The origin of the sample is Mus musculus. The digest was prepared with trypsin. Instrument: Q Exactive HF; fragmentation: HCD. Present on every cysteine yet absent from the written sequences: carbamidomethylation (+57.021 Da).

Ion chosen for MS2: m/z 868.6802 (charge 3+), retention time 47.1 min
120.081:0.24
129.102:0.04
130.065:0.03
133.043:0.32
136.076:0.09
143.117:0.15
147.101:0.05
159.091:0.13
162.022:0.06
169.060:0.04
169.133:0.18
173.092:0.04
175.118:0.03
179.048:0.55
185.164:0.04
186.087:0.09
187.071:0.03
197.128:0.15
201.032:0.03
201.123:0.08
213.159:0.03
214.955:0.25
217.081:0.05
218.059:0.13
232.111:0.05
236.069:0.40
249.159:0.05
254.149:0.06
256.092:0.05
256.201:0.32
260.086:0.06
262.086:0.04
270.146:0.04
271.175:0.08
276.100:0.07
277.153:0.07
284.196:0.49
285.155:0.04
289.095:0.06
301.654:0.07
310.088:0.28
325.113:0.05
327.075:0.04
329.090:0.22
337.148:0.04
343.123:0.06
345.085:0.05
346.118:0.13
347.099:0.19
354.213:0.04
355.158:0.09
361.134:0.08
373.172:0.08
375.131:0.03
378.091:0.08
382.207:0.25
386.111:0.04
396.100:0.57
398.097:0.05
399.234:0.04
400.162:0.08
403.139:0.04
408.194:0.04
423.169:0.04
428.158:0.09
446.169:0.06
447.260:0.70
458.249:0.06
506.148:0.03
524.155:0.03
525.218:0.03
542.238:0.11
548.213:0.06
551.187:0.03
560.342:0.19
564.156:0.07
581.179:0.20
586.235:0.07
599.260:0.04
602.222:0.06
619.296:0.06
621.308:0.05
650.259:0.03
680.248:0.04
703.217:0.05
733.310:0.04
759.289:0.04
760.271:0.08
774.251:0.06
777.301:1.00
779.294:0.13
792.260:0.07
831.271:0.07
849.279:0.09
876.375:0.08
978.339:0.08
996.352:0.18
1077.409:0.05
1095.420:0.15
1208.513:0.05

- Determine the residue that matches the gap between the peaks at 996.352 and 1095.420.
  The match is valine (V): gap 99.068, residue mass 99.068.

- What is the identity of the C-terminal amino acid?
  The residue is cysteine (C).

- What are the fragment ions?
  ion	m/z
y(1)+	179.048
y(2)+	236.069
y(3)+	396.100
y(4)+	524.155
y(5)+	581.179
y(6)+	680.248
y(7)+	777.301
y(8)+	876.375
b(2)+	187.071
b(3)+	347.099
b(4)+	446.169
b(7)+	792.260
b(8)+	849.279
b(9)+	996.352
b(10)+	1095.420
b(11)+	1208.513
y(2)-H2O+	218.059
y(3)-H2O+	378.091
y(4)-H2O+	506.148
y(5)-NH3+	564.156
y(7)-NH3+	760.271
b(2)-H2O+	169.060
b(3)-H2O+	329.090
b(4)-H2O+	428.158
b(6)-H2O+	703.217
b(7)-H2O+	774.251
b(8)-H2O+	831.271
b(9)-H2O+	978.339
b(10)-H2O+	1077.409
int. VP-CO	169.133
int. VL-CO	185.164
int. GQ	186.087
int. VP	197.128
int. LS	201.123
int. VL	213.159
int. DT	217.081
int. PVG	254.149
int. SGD	260.086
int. TC	262.086
int. VGQ	285.155
int. QC	289.095
int. GQC	346.118
int. SGDT	361.134
int. LSGD	373.172
int. VCD	375.131
int. PVGQ	382.207
int. GQCG	403.139
int. FVLS	447.260
int. PVGQC	542.238
int. PVGQCG	599.260
imm F	120.081
imm C(cam)	133.043

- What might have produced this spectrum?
  EGCVCDAGFVLSGDTCVPVGQCGC
Estimated confidence: secure

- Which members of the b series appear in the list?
  b2, b3, b4, b7, b8, b9, b10 and b11.